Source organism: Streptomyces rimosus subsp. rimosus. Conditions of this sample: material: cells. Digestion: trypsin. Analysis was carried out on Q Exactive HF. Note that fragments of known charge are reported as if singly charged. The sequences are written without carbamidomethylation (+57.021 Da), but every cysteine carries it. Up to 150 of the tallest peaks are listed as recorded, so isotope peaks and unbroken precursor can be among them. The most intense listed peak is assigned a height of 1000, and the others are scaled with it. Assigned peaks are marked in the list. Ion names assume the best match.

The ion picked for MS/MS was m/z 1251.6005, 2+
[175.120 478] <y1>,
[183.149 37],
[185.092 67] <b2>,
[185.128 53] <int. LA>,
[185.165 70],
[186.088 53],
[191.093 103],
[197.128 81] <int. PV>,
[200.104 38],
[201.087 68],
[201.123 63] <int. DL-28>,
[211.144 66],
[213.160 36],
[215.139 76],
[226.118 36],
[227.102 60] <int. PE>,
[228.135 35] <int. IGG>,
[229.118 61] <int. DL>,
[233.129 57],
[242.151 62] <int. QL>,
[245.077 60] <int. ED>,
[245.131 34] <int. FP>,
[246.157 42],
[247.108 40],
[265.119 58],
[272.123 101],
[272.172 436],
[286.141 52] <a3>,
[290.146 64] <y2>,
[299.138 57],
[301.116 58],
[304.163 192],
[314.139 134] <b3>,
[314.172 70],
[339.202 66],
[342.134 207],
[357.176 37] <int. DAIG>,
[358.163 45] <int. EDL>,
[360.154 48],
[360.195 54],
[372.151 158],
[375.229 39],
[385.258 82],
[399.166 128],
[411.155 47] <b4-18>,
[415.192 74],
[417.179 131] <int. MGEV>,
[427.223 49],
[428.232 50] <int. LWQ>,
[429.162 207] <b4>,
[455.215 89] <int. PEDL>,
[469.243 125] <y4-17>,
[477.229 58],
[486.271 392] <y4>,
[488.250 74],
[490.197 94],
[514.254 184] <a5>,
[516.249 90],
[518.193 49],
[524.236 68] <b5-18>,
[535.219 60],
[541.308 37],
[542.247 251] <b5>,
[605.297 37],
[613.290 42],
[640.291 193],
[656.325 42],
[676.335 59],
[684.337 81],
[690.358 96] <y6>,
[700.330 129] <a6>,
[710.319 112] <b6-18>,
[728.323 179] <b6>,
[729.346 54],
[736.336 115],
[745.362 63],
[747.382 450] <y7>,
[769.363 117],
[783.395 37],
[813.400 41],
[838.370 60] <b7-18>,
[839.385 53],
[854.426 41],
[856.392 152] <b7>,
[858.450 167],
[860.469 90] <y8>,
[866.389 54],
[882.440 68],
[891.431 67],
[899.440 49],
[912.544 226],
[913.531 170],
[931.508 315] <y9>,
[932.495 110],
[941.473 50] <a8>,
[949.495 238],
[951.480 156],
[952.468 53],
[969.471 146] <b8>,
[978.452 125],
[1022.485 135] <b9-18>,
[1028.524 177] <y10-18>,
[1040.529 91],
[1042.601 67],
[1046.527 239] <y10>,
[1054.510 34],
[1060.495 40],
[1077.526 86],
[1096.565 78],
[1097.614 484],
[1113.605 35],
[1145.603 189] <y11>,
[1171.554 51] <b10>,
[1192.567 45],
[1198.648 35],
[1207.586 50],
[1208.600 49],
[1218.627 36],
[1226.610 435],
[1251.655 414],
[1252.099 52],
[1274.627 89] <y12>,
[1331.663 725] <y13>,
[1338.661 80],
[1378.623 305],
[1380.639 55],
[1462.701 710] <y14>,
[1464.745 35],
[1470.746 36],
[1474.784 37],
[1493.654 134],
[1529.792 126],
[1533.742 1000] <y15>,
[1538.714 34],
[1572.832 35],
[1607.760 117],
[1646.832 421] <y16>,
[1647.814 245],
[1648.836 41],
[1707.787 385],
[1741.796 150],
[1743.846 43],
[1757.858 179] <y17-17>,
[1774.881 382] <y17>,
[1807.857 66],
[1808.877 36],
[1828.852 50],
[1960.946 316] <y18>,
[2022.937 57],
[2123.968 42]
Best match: SPEDLWQLAMGEVDAIGGFPVDR
How sure: almost certain, 99%
Runners-up: none
Modified residues: none
Formula: C111H168N28O36S
Theoretical neutral mass: 2501.1897 Da
Mass error: -1.3 ppm
Intensity explained: 49%
Bond coverage: 19 of 22
Organism: Streptomyces rimosus
Measured neutral mass: 2501.186 Da